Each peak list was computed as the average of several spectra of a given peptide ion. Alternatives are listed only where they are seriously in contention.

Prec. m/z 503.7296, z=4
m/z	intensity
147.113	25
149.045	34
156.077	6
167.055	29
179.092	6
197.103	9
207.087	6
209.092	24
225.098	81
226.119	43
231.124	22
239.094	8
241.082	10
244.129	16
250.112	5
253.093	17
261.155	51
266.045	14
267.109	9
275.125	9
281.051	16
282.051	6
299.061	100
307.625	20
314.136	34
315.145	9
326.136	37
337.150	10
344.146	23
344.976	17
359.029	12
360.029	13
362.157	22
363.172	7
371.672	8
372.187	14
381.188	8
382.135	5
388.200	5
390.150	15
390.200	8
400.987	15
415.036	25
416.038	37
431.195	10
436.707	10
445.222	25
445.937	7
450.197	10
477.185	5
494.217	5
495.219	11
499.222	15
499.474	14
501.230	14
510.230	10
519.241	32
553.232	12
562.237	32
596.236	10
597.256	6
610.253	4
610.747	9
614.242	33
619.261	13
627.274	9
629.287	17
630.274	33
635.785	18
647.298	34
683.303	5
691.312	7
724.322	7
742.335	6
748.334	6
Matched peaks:
  147.113 y1
  197.103 a2
  207.087 b2-18
  225.098 b2
  244.129 y2-17
  250.112 b4^2
  253.093 int. HD
  261.155 y2
  267.109 int. HE
  275.125 int. HH
  307.625 b5^2
  315.145 y5-18^2
  344.146 b3-18
  362.157 b3
  371.672 b6^2
  372.187 y3-18
  381.188 int. HDK
  382.135 int. HED
  388.200 y6^2
  390.150 int. HHD
  390.200 y3
  431.195 b7-18^2
  436.707 y7-17^2
  445.222 y7^2
  477.185 int. SHHD
  494.217 y8-17^2
  499.474 precursor-17^4
  501.230 y4-18
  510.230 int. DKHE
  519.241 y4
  553.232 b9-18^2
  562.237 b9^2
  596.236 b5-18
  610.253 b10-18^2
  610.747 b10-17^2
  614.242 b5
  619.261 b10^2
  627.274 y10-17^2
  629.287 y5-18
  630.274 y5-17
  635.785 y10^2
  647.298 y5
  683.303 b11^2
  724.322 b6-18
  742.335 b6
Suggested sequence: HSHHDKHEDNKQEENK, almost certain, 99%
PTMs: none; Share of listed intensity explained: 55%; Protein: Filaggrin (FLG, P20930); Protein's organism: Homo sapiens

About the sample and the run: The sample was sourced from Homo sapiens. Fragmented by HCD.